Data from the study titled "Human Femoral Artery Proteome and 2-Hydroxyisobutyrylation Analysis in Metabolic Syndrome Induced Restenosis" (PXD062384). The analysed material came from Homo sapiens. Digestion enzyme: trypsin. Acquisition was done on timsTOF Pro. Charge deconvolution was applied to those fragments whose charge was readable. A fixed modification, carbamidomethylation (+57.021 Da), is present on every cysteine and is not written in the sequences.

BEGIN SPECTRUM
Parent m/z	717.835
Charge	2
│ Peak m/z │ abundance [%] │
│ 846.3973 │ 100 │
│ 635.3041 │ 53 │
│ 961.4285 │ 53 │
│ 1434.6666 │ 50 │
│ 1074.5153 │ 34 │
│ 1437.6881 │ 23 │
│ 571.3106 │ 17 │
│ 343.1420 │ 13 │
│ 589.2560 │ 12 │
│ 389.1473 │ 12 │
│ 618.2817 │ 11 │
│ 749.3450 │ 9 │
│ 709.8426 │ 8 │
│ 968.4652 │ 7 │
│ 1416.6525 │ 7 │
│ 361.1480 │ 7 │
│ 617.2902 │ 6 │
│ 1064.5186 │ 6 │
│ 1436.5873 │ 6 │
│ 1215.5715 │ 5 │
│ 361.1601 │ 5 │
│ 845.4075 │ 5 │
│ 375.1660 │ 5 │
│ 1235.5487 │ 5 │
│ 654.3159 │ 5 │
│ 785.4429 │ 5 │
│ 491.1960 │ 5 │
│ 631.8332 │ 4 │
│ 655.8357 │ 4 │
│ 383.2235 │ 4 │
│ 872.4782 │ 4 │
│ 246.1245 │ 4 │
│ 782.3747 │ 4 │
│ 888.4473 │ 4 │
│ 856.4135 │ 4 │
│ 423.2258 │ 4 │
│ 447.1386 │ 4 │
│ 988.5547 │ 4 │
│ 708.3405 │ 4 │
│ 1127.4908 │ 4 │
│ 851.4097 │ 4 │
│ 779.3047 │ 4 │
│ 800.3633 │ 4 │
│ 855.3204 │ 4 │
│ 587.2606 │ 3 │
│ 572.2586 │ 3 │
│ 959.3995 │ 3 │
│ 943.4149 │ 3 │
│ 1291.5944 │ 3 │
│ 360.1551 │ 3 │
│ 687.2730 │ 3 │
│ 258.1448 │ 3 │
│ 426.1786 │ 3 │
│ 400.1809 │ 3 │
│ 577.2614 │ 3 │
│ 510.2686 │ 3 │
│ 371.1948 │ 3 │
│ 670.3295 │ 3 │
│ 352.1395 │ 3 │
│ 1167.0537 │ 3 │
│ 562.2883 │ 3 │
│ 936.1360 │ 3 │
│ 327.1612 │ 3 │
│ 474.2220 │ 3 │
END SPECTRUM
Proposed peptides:
1. VTCIDPNPN[Deamidated]FEK (prob. 90%)
Modifications: deamidation on N9
Formula: C62H95N15O22S
Matched intensity: 62%
Organism: Homo sapiens
Stretches of unproven order: V1-C3, P8-N9, F10-K12
Explained peaks:
| m/z | ion |
|---|---|
| 258.1448 | y2-H2O |
| 343.1420 | b3-H2O |
| 360.1551 | internal PN[Deamidated]F |
| 361.1480 | b3 |
| 389.1473 | internal CID |
| 423.2258 | y3 |
| 589.2560 | b5 |
| 617.2902 | y5-H2O |
| 618.2817 | y5-NH3 |
| 635.3041 | y5 |
| 749.3450 | y6 |
| 800.3633 | b7 |
| 846.3973 | y7 |
| 943.4149 | y8-H2O |
| 961.4285 | y8 |
| 1074.5153 | y9 |
| 1434.6666 | parent |